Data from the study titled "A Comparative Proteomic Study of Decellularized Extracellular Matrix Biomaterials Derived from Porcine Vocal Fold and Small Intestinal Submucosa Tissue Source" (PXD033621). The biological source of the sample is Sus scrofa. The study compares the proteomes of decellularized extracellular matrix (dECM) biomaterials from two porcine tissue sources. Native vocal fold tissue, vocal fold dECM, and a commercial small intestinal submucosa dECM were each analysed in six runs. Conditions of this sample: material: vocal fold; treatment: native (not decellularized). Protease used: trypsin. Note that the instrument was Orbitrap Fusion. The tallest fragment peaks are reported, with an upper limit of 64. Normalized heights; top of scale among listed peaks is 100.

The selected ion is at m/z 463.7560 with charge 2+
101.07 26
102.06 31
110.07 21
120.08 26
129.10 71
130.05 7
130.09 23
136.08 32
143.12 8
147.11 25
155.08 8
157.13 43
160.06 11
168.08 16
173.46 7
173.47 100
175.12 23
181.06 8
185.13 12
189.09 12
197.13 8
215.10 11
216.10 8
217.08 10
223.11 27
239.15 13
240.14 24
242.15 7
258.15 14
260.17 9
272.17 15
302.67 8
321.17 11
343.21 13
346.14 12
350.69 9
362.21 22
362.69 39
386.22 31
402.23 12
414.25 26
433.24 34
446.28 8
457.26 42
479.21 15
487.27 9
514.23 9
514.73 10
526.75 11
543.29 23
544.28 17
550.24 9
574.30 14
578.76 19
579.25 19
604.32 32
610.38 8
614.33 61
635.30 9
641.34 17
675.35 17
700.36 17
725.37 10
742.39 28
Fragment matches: y6 (614.33), a2 (157.13), y7-H2O(2+) (362.69), imm. E (102.06), y7 (742.39), imm. Q (101.07), y4 (414.25), int AAP (240.14), y1 (175.12), y5 (543.29), y2 (272.17), y3 (343.21), b2 (185.13), y7-NH3 (725.37)
Proposed sequence: ALQAEAAPR, 0.99
Chemical formula: C39H67N13O13
Explained intensity: 29%
Bond coverage: 7 of 8
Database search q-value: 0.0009
Species: Sus scrofa
Observed mass: 925.497 Da
Order not shown by the fragments: A1-L2